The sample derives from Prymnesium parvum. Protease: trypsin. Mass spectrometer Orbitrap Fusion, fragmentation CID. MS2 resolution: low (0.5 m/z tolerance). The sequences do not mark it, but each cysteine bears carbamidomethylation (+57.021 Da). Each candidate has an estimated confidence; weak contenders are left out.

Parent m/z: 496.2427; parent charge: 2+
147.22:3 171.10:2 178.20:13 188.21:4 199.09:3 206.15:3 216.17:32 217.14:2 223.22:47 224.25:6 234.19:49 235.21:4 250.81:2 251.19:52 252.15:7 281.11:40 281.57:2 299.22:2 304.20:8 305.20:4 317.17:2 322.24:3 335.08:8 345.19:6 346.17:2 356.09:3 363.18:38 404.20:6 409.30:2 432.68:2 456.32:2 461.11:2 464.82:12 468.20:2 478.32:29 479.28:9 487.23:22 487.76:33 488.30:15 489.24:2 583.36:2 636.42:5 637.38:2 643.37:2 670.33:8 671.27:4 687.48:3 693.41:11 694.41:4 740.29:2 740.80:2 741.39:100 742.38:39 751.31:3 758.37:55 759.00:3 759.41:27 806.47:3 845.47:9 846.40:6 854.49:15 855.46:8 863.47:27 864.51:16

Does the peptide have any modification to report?
Nope.

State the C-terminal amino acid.
Residue: lysine (K).

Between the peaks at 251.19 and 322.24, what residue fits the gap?
gap=71.05; residue=alanine (A); residue mass=71.04

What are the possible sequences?
HIASFSDSK (confidence 0.99)

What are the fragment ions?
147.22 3 y1
171.10 2 n/a
178.20 13 n/a
188.21 4 n/a
199.09 3 n/a
206.15 3 n/a
216.17 32 y2-18
217.14 2 n/a
223.22 47 a2
224.25 6 n/a
234.19 49 y2
235.21 4 n/a
250.81 2 n/a
251.19 52 b2
252.15 7 n/a
281.11 40 n/a
281.57 2 n/a
299.22 2 n/a
304.20 8 b3-18
305.20 4 n/a
317.17 2 n/a
322.24 3 b3
335.08 8 n/a
345.19 6 n/a
346.17 2 n/a
356.09 3 n/a
363.18 38 n/a
404.20 6 n/a
409.30 2 b4
432.68 2 n/a
456.32 2 n/a
461.11 2 n/a
464.82 12 n/a
468.20 2 n/a
478.32 29 n/a
479.28 9 n/a
487.23 22 prec-18^2+
487.76 33 n/a
488.30 15 n/a
489.24 2 n/a
583.36 2 y5
636.42 5 n/a
637.38 2 n/a
643.37 2 b6
670.33 8 y6
671.27 4 y6 iso1
687.48 3 n/a
693.41 11 n/a
694.41 4 n/a
740.29 2 n/a
740.80 2 n/a
741.39 100 y7
742.38 39 y7 iso1
751.31 3 n/a
758.37 55 b7
759.00 3 n/a
759.41 27 n/a
806.47 3 n/a
845.47 9 b8
846.40 6 b8 iso1
854.49 15 y8
855.46 8 y8 iso1
863.47 27 n/a
864.51 16 n/a

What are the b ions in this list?
b2, b3, b4, b6, b7 and b8.

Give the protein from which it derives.
Elongation factor 1-beta (AB1Y20_000683, A0AB34K8Q3), residues 52 to 60.